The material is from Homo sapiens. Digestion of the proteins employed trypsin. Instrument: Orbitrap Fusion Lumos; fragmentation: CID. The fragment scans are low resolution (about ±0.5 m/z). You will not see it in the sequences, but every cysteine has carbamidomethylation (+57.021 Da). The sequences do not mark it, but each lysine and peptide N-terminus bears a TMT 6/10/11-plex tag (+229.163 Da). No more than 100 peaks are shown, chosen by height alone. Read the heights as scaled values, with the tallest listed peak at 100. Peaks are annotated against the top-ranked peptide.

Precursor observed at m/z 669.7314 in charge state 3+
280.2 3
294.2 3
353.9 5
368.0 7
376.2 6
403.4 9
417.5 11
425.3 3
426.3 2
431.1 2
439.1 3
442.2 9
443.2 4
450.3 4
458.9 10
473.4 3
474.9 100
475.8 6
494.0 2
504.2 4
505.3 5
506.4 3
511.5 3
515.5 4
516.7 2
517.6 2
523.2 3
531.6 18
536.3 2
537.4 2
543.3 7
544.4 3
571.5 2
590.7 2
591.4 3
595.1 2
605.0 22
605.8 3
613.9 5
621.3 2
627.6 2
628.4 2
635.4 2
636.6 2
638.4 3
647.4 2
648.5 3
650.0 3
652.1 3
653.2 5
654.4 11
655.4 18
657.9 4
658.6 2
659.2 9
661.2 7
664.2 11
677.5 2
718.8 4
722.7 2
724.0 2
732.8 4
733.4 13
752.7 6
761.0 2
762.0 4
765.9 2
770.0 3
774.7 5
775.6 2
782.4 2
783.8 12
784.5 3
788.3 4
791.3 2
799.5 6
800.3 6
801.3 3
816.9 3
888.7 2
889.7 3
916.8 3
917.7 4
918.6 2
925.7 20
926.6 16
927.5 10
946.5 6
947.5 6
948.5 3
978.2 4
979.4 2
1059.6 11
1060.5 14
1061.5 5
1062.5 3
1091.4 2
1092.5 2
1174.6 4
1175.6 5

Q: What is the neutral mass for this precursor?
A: By the relation M = (m/z − 1.00728) × 3, M is 2006.172 Da.

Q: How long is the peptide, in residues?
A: Length: 13 residues.

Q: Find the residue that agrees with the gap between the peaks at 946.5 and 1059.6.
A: Gap: 113.1 | Match: leucine or isoleucine (L/I) | Residue mass: 113.1

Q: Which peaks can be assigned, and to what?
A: y4 442.2, y5 +T 543.3, y7 +QQ 799.5, y8 +F 946.5, y9 +I 1059.6, y10 +D 1174.6, b3^2 +KFV 417.5, b4^2 +D 474.9, b5^2 +I 531.6, b6^2 +F 605.0, b8^2 +QQ 733.4, b9^2 +T 783.8, y6-17 654.4, y5 iso1 544.4

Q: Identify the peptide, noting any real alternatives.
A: KFVDIFQQTPLGR
Reliability: confident
Other possibilities: none

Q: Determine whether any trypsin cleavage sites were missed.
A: The chain stayed uncut after K1, which makes 1.

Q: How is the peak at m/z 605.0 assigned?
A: m/z 605.0, ion b6^2, the first 6 residues (KFVDIF), charge 2+.

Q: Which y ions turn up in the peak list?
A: y4, y5, y7, y8, y9 and y10.